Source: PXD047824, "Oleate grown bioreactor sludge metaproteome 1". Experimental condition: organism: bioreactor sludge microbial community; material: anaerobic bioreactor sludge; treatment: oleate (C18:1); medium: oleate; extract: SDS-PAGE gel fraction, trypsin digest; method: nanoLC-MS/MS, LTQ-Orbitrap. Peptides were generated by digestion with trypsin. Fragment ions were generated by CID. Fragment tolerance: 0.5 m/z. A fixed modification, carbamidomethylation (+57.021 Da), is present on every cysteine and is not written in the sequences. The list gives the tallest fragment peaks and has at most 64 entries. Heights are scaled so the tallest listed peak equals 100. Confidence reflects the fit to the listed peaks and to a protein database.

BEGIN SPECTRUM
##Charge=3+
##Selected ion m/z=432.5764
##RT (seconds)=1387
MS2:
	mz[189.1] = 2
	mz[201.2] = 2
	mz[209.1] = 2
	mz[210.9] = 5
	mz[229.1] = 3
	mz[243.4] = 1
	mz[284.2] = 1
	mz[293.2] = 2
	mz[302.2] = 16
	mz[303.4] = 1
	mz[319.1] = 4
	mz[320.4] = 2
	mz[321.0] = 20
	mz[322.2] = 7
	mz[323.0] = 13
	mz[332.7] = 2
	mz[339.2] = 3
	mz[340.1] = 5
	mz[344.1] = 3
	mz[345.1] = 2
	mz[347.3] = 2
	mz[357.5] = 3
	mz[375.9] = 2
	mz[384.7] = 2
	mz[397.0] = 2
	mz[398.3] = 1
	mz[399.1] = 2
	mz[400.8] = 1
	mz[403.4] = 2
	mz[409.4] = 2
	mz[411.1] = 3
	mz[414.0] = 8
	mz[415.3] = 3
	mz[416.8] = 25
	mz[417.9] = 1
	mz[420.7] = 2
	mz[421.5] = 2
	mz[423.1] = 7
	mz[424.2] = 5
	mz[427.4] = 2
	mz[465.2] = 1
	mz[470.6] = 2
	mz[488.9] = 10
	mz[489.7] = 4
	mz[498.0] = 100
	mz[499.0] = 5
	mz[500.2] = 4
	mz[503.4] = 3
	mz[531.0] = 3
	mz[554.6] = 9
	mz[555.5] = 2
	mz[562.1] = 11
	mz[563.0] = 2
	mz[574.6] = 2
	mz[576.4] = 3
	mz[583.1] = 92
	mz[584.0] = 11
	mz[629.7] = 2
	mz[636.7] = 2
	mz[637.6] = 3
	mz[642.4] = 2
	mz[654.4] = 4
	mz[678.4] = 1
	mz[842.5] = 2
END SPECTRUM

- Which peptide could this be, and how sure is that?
  MGIPIAATAHSVK
Confidence: 95%

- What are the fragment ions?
  498.0 [y10^2+], 554.6 [y11^2+], 583.1 [y12^2+], 189.1 [b2], 302.2 [b3], 654.4 [b7], 414.0 [b9^2+], 488.9 [y10-H2O^2+]

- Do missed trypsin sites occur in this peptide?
  Count: 0.